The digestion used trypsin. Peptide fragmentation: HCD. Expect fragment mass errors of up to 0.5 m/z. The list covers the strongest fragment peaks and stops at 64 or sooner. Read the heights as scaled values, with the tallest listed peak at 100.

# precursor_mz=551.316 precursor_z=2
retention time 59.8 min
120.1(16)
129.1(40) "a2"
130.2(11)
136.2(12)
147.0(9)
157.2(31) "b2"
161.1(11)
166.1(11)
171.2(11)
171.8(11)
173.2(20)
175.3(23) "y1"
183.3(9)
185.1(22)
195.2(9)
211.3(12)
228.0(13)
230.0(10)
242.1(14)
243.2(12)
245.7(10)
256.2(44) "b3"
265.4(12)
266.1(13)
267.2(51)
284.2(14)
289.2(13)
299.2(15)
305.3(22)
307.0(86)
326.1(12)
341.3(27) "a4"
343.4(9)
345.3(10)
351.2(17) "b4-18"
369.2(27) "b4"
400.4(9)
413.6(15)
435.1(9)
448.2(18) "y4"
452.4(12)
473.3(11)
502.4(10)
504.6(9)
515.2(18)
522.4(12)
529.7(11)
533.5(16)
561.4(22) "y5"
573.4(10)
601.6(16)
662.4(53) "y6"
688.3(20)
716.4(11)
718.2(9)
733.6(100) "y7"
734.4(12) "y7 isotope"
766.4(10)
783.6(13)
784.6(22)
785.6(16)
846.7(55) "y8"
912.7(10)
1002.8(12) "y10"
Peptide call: VGVIATLSADR 99%
Elemental formula: C47H84N14O16; Bond coverage: 8 of 10; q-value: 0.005; Protein: V-type ATP synthase subunit I (atpI, Q9RWH3); Location: 177-187; Species: Deinococcus radiodurans; Neutral mass: 1100.617 Da